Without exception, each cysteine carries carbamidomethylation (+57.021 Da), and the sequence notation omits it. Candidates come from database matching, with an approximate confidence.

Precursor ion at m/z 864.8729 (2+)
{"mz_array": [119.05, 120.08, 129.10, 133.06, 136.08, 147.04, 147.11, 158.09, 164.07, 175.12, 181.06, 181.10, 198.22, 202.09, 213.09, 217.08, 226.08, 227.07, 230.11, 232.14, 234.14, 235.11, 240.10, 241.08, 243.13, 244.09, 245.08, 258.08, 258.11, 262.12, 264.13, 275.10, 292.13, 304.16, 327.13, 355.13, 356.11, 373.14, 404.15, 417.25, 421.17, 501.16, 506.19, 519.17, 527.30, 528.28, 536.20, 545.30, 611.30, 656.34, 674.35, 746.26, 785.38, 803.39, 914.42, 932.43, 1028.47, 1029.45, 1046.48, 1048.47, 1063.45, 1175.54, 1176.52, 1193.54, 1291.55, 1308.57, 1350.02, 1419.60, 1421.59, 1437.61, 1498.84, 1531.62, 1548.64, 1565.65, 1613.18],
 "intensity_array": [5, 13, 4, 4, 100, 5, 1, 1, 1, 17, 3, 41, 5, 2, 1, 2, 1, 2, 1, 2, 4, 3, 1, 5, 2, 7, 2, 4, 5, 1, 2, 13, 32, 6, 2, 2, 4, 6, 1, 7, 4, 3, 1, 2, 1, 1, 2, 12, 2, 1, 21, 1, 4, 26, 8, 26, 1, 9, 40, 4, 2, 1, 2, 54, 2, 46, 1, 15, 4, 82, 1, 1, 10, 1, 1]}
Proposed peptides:
#1 YQEDFNEEEQLER [near certain]
Mods: none | Monoisotopic mass: 1727.7275 Da | Bonds covered: 11 of 12 | Protein match: peptidylamidoglycolate lyase (C0L926)
What each peak is:
175.12	y1
304.16	y2
417.25	y3
545.30	y4
674.35	y5
803.39	y6
932.43	y7
1046.48	y8
1193.54	y9
1308.57	y10
1437.61	y11
292.13	b2
421.17	b3
536.20	b4
158.09	y1-17
527.30	y4-18
528.28	y4-17
656.34	y5-18
785.38	y6-18
914.42	y7-18
1028.47	y8-18
1029.45	y8-17
1175.54	y9-18
1176.52	y9-17
1291.55	y10-17
1419.60	y11-18
1548.64	y12-17
275.10	b2-17
404.15	b3-17
519.17	b4-17
264.13	a2
217.08	int. ED-28
226.08	int. NE-18
227.07	int. ED-18
230.11	int. QE-28
240.10	int. QE-18
243.13	int. LE
244.09	int. NE
245.08	int. ED
258.11	int. QE
262.12	int. FN
355.13	int. QED-18
373.14	int. QED
506.19	int. EDFN
120.08	imm F
136.08	imm Y

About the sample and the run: The sample originates from Schistosoma mansoni. Experimental condition: material: esophageal fragment; time: adult, 45 days after mouse infection. Proteins were subjected to digestion with trypsin.